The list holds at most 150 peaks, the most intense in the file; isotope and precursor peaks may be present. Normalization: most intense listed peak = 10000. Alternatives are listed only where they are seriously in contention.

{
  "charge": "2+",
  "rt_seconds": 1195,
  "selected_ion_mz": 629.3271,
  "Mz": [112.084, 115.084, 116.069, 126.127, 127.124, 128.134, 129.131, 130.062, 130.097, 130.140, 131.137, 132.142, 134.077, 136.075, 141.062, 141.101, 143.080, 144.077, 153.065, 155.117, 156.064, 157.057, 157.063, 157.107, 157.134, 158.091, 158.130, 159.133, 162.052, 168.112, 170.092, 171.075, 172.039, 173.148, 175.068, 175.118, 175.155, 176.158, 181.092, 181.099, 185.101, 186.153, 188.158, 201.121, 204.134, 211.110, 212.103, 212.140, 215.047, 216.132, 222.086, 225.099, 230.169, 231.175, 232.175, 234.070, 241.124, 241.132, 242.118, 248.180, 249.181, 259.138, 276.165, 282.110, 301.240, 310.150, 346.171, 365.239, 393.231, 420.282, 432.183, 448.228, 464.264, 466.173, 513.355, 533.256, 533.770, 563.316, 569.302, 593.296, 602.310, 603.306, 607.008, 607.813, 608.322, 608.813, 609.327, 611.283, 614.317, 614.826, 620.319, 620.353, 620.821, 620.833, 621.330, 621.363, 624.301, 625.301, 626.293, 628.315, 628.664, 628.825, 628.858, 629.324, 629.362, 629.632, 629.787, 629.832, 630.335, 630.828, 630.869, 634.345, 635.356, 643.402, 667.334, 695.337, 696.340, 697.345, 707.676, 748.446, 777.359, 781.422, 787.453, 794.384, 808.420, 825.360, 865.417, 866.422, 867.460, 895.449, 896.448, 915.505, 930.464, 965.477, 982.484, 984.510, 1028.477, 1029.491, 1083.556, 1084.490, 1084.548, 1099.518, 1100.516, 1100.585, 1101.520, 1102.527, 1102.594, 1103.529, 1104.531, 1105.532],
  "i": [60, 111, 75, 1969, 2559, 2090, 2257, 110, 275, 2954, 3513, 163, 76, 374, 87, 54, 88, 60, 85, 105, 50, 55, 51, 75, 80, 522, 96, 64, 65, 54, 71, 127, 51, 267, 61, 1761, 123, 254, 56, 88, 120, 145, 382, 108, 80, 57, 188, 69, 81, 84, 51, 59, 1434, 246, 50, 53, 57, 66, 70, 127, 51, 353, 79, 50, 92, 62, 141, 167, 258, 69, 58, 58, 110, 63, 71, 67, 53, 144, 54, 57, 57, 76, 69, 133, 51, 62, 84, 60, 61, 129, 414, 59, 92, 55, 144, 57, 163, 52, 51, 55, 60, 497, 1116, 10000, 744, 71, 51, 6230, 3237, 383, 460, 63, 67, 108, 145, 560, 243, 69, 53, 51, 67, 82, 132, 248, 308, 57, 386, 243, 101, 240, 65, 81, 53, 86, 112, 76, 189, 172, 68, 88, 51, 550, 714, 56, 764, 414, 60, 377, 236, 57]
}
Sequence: [TMT6plex]-YAC[Carbamidomethyl]ALSSTR
ID confidence: 0.99
Modified residues: a TMT 6/10/11-plex tag on the N-terminus and carbamidomethylation on C3
Chemical formula: C50[13C]4H89N14[15N]O17S
Calculated mass: 1256.6386 Da
Bonds covered: 8 of 8
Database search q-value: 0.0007
Observed mass: 1256.640 Da
Order taken from the database: none
Assigned peaks:
126.127  tag reporter
127.124  tag reporter
128.134  tag reporter
129.131  tag reporter
130.140  tag reporter
131.137  tag reporter
132.142  tag reporter iso1
136.075  immonium Y
157.107  y1-18
158.091  y1-17
175.118  y1
230.169  whole tag
231.175  whole tag iso1
259.138  y2-17
276.165  y2
346.171  y3-17
365.239  a1
393.231  b1
464.264  b2
563.316  y5
620.319  precursor-18(2+)
620.821  precursor-18(2+) iso1
624.301  b3
625.301  b3 iso1
629.324  precursor(2+)
634.345  y6
695.337  b4
696.340  b4 iso1
697.345  b4 iso2
777.359  y7-17
794.384  y7
808.420  b5
865.417  y8
866.422  y8 iso1
867.460  a6
895.449  b6
896.448  b6 iso1
982.484  b7

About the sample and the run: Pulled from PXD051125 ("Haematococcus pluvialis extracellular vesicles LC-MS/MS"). The study profiles the proteins of extracellular vesicles isolated from the culture medium of the microalga Haematococcus pluvialis at three growth stages (green vegetative motile, green nonmotile, red nonmotile cyst), grown under high light and sodium acetate stress. Two biological replicates per stage were TMT-labelled, pooled, and fractionated by HPLC before LC-MS/MS. The sample: organism: Haematococcus pluvialis; material: extracellular vesicles from culture medium; treatment: high light (350 µmol/m2/s) and sodium acetate (45 mM) stress; extract: exosome protein extraction kit, tryptic peptides; method: TMT labelling, HPLC fractionation, LC-MS/MS. Cleaved with trypsin.